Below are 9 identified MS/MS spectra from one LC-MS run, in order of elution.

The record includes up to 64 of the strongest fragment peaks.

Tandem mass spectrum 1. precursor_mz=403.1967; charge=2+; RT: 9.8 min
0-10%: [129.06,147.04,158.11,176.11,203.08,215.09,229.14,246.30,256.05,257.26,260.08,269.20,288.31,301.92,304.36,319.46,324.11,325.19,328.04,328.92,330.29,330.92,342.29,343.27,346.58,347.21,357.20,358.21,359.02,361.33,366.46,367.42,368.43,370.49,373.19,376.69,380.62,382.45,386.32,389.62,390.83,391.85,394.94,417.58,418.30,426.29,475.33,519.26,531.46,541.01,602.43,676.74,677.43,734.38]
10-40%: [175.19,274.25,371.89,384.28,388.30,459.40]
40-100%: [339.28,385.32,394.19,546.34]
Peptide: AGMSAPSGK (secure)
Molecular formula: C32H56N10O12S | Explained intensity: 52% | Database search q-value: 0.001
Peak assignments: 129.06 -> b2 | 260.08 -> b3 | 339.28 -> y7++ | 347.21 -> b4 | 388.30 -> y4 | 394.19 -> p-H2O++ | 418.30 -> b5 | 459.40 -> y5 | 546.34 -> y6 | 677.43 -> y7 | 734.38 -> y8

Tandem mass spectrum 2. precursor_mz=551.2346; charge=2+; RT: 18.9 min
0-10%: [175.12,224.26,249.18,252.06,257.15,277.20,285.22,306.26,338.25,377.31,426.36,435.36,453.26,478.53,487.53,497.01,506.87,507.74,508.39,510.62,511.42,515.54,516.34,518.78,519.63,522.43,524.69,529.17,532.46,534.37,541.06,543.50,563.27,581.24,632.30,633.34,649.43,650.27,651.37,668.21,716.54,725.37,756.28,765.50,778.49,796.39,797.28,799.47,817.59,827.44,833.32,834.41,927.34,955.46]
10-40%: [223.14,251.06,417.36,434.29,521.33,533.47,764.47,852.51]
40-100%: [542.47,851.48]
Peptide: SYSDQSGAMR (secure)
Molecular formula: C43H68N14O18S | Explained intensity: 77% | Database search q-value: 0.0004 | Organism: Bacteroides thetaiotaomicron
Peak assignments: 175.12 -> y1 | 223.14 -> a2 | 251.06 -> b2 | 306.26 -> y2 | 338.25 -> b3 | 377.31 -> y3 | 417.36 -> y4-NH3 or y8-H2O++ | 426.36 -> y8++ | 434.29 -> y4 | 453.26 -> b4 | 521.33 -> y5 | 522.43 -> y5 13C | 542.47 -> p-H2O++ | 581.24 -> b5 | 649.43 -> y6 | 668.21 -> b6 | 725.37 -> b7 | 764.47 -> y7 | 765.50 -> y7 13C | 778.49 -> b8-H2O | 796.39 -> b8 | 834.41 -> y8-NH3 | 851.48 -> y8 | 852.51 -> y8 13C | 927.34 -> b9

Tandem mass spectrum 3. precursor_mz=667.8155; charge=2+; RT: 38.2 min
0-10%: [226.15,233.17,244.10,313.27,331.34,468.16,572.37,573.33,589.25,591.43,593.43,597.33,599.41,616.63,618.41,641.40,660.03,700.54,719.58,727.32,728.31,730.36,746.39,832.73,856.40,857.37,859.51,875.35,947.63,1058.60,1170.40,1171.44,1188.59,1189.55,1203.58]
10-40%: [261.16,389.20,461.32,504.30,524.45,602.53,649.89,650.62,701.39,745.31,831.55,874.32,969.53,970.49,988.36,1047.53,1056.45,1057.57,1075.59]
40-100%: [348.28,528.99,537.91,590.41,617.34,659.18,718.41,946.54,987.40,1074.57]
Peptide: MEQDLQELSNK (secure)
Molecular formula: C54H91N15O22S | Explained intensity: 87% | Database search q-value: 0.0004
Peak assignments: 233.17 -> a2 | 261.16 -> b2 or y2 | 348.28 -> y3 | 389.20 -> b3 | 461.32 -> y4 | 504.30 -> b4 | 528.99 -> y9-H2O++ | 537.91 -> y9++ | 572.37 -> y5-H2O | 589.25 -> a5 | 590.41 -> y5 | 591.43 -> y5 13C | 599.41 -> b5-H2O | 602.53 -> y10++ | 617.34 -> b5 | 618.41 -> b5 13C | 659.18 -> p-H2O++ | 700.54 -> y6-H2O | 701.39 -> y6-NH3 | 718.41 -> y6 | 719.58 -> y6 13C | 727.32 -> b6-H2O | 728.31 -> b6-NH3 | 745.31 -> b6 | 746.39 -> b6 13C | 831.55 -> y7 | 832.73 -> y7 13C | 856.40 -> b7-H2O | 874.32 -> b7 | 875.35 -> b7 13C | 946.54 -> y8 | 947.63 -> y8 13C | 969.53 -> b8-H2O | 987.40 -> b8 | 988.36 -> b8 13C | 1056.45 -> b9-H2O | 1057.57 -> y9-NH3 or b9-NH3 | 1074.57 -> y9 | 1075.59 -> y9 13C | 1188.59 -> b10 | 1189.55 -> b10 13C | 1203.58 -> y10

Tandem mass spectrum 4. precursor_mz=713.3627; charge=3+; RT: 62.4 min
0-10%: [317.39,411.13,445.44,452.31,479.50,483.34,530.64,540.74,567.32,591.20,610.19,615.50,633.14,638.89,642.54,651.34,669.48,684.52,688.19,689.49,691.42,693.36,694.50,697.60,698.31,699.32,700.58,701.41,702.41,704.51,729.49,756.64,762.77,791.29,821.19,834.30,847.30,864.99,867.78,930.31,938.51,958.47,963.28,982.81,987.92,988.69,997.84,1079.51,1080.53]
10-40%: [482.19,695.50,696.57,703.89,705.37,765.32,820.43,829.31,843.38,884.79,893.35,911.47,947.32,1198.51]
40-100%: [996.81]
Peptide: [Gln->pyro-Glu]-QIEGAQVEQITDNNGLQAVK (secure)
Molecular formula: C90H148N26O34 | Explained intensity: 54% | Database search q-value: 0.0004
Peak assignments: 317.39 -> y3 | 411.13 -> b4 | 445.44 -> y4 | 482.19 -> b5 | 483.34 -> b5 13C | 610.19 -> b6 | 615.50 -> y6 | 696.57 -> b13-H2O++ | 705.37 -> b13++ | 729.49 -> y7 | 765.32 -> y14++ | 829.31 -> y15++ | 843.38 -> y8 | 893.35 -> y17++ | 911.47 -> b17++ | 947.32 -> b18++ | 958.47 -> y9 | 987.92 -> b19-H2O++ or b19-NH3++ | 996.81 -> b19++ | 1079.51 -> b10 | 1080.53 -> b10 13C

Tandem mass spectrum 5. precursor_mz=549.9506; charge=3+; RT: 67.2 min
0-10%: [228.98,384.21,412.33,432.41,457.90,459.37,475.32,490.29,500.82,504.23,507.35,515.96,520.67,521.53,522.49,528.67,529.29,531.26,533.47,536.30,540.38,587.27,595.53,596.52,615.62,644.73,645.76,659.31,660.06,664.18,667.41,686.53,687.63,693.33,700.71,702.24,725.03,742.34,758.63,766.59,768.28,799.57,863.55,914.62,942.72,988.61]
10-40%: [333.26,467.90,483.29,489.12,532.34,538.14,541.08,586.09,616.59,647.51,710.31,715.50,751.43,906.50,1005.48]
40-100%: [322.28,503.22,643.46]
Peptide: DLMVNEFGVPASQLK (secure)
Molecular formula: C73H118N18O23S | Explained intensity: 48% | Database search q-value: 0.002
Peak assignments: 322.28 -> y6++ | 459.37 -> b4 | 475.32 -> y4 | 503.22 -> b9++ | 595.53 -> y11++ | 643.46 -> y6 | 644.73 -> y12++ | 710.31 -> y13++ | 751.43 -> b14++ | 799.57 -> y8 | 906.50 -> b8 | 1005.48 -> b9

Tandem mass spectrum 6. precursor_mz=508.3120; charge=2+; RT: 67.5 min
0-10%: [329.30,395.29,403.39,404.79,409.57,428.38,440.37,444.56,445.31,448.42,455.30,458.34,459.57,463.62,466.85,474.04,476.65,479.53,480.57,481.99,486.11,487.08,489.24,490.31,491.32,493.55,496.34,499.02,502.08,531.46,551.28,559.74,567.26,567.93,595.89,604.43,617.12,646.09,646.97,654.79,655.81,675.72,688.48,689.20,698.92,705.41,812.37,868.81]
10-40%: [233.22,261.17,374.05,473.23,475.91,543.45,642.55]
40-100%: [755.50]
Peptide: FLLVPEIGK (secure)
Molecular formula: C50H82N10O12 | Explained intensity: 70% | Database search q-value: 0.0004 | Organism: Bacteroides thetaiotaomicron
Peak assignments: 233.22 -> a2 | 261.17 -> b2 | 374.05 -> b3 | 445.31 -> a4 | 473.23 -> b4 | 474.04 -> b4 13C | 543.45 -> y5 | 642.55 -> y6 | 755.50 -> y7 | 812.37 -> b7

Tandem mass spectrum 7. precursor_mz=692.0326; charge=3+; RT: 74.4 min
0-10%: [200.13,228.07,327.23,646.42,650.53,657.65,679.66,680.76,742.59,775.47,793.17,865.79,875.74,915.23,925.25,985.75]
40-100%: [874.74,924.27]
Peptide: NLVYTPHIYVVDLDIDGK (probable)
Molecular formula: C96H148N22O29 | Explained intensity: 90% | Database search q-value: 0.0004 | Organism: Bacteroides thetaiotaomicron
Peak assignments: 228.07 -> b2 | 327.23 -> b3 | 742.59 -> y13++ | 775.47 -> y7 | 793.17 -> y14++ | 874.74 -> y15++ or y8 | 915.23 -> y16-H2O++ | 924.27 -> y16++

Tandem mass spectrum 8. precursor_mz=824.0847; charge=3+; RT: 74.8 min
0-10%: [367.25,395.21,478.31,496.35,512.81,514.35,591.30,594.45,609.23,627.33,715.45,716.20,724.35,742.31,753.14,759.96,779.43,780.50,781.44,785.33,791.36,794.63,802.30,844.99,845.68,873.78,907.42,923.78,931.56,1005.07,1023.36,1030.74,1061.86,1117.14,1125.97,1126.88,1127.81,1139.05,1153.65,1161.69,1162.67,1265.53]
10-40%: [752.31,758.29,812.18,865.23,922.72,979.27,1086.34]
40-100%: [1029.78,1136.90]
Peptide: VVTITLDPLSEDYPEFKDFNK (secure)
Molecular formula: C114H172N24O37 | Explained intensity: 81% | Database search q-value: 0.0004 | Organism: Bacteroides thetaiotaomicron
Peak assignments: 395.21 -> b4-H2O | 496.35 -> b5-H2O | 594.45 -> y9++ | 627.33 -> b6 | 752.31 -> y19-H2O+++ | 758.29 -> y19+++ | 780.50 -> y6-H2O | 781.44 -> y6-H2O 13C | 865.23 -> y14++ | 922.72 -> y15++ | 979.27 -> y16++ | 1029.78 -> y17++ | 1086.34 -> y18++ | 1136.90 -> y19++

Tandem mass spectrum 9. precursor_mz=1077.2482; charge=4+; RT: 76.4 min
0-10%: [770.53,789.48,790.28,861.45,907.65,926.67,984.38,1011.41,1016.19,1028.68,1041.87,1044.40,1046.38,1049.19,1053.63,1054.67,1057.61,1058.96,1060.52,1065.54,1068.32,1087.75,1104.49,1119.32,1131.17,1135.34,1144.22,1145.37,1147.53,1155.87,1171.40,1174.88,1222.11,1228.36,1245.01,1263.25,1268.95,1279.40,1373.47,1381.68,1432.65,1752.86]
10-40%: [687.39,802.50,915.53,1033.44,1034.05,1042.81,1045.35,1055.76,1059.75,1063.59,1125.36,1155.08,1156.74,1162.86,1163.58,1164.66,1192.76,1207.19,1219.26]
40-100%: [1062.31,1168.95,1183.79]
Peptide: FELNDDNTITPLESYVAGWGDSM[Oxidation]DQM[Oxidation]TNTLLDPATGTLK (probable)
Molecular formula: C185H285N45O69S2 | Explained intensity: 45% | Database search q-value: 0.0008
Peak assignments: 687.39 -> y7 | 802.50 -> y8 | 915.53 -> y9 | 1028.68 -> y10 | 1033.44 -> y19-H2O++ | 1042.81 -> y19++ | 1044.40 -> b9-H2O | 1062.31 -> b9 or y20-H2O++ | 1155.08 -> y21-H2O++ | 1163.58 -> b10 | 1164.66 -> b10 13C | 1183.79 -> y22-H2O++ | 1192.76 -> y22++ | 1219.26 -> y23-H2O++ | 1228.36 -> y23++ | 1752.86 -> b15

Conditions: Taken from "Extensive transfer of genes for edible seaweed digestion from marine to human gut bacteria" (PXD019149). The sample was sourced from Bacteroides thetaiotaomicron. Sample conditions: strain: 3731. Peptides were generated by digestion with trypsin. How were the spectra acquired? On LTQ Orbitrap Classic, using CID. Expect fragment mass errors of up to 0.5 m/z.